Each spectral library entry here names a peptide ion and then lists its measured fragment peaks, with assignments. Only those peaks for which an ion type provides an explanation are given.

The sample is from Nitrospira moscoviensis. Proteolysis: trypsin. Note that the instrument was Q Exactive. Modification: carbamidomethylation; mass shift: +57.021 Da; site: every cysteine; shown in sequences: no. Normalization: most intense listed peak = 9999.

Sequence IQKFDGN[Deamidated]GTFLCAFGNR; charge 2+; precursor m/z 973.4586
225.123(1741) <b(2)-NH3>
242.149(7680) <b(2)>
346.184(1857) <y(3)>
391.196(2367) <int(KFD)>
517.316(3029) <b(4)>
724.310(2844) <y(6)>
837.414(1681) <y(7)>
852.892(2141) <y(15)²⁺>
984.470(1638) <y(8)>
1142.535(9999) <y(10)>
1239.549(1629) <y(11)-H2O>
1257.547(2593) <y(11)>
1314.587(6259) <y(12)>
1429.613(4316) <y(13)>
1576.675(4240) <y(14)>
1577.684(5761) <y(14)+i>
Confidence in the match: high, 98%